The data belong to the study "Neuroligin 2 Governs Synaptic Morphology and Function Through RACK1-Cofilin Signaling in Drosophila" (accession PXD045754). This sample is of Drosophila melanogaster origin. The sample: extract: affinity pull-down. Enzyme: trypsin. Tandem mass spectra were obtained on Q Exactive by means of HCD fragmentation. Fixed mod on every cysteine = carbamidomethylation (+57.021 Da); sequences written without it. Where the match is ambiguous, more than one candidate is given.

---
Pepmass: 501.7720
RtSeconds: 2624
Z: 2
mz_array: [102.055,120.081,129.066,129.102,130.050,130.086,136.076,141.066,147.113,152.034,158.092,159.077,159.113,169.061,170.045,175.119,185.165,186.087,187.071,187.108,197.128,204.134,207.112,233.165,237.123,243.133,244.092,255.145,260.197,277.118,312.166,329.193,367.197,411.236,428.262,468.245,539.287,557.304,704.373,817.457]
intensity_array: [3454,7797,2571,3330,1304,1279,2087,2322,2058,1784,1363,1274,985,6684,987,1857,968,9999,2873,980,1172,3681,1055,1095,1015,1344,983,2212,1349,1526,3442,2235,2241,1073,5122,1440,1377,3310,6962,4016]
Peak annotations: 175.119 -> y1 +R; 329.193 -> y3 +GP; 428.262 -> y4 +V; 557.304 -> y5 +E; 704.373 -> y6 +F; 817.457 -> y7 +I; 186.087 -> b2 +GQ; 255.145 -> y2-NH3; 312.166 -> y3-NH3; 411.236 -> y4-NH3; 169.061 -> b2-NH3; 158.092 -> a2; 277.118 -> internal-FE; 102.055 -> immonium E; 120.081 -> immonium F
Matches: {"GQIFEVGPR": 0.99}
Modified residues: none
Theoretical neutral mass: 1001.5294 Da
Precursor mass error: +0.0 ppm
Share of listed intensity explained: 60%
Bonds covered: 6 of 8
Residues whose order the peaks leave open: G1-Q2, G7-P8